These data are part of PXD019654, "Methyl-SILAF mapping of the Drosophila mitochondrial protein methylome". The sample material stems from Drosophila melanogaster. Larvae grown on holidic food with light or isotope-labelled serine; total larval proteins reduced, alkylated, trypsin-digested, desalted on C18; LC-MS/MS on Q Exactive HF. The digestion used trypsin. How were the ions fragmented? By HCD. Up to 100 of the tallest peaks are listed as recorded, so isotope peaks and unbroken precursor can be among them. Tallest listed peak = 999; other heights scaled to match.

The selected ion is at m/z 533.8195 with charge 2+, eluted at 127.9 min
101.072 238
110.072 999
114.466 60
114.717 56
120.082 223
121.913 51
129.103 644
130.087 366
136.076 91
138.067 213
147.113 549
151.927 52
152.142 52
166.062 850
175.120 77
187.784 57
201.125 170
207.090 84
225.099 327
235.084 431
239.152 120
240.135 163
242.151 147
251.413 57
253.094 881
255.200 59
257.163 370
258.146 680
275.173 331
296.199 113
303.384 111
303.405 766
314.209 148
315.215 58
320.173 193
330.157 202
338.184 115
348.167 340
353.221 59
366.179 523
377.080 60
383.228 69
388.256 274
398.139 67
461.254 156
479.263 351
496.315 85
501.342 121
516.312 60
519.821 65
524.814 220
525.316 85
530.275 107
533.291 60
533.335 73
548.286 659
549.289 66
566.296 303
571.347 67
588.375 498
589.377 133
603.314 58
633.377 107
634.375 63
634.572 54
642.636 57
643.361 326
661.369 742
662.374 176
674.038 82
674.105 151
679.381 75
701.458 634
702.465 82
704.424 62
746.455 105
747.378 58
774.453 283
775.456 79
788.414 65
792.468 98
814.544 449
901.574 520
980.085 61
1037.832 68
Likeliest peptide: (+27.99)-HSLLSLLQK (confidence 90%)
Error: +5.8 ppm
Cleavages seen: 8 of 8
Organism: Drosophila melanogaster
Order taken from the database: none
Ions assigned: 110.072 = immonium H, 253.094 = b2, 166.062 = b1, 661.369 = b6-H2O, 258.146 = y2-NH3, 548.286 = b5-H2O, 129.103 = y1-H2O, 701.458 = y6, 147.113 = y1, 366.179 = b3, 901.574 = y8, 588.375 = y5, 814.544 = y7, 235.084 = b2-H2O, 257.163 = y2-H2O, 130.087 = y1-NH3, 479.263 = b4, 348.167 = b3-H2O, 275.173 = y2, 225.099 = a2, 566.296 = b5, 774.453 = b7-H2O, 388.256 = y3, 101.072 = immonium Q, 524.814 = parent-H2O 2+, 138.067 = a1, 662.374 = b6-H2O isotope, 201.125 = int SL, 240.135 = b4 2+, 461.254 = b4-H2O, 314.209 = int SLL, 242.151 = int LQ, 589.377 = y5 isotope, 501.342 = y4, 338.184 = a3, 296.199 = int SLL-H2O, 792.468 = b7, 525.316 = parent-H2O 2+ isotope, 702.465 = y6 isotope, 775.456 = b7-H2O isotope, 679.381 = b6, 571.347 = y5-NH3, 549.289 = b5-H2O isotope, 315.215 = int SLL isotope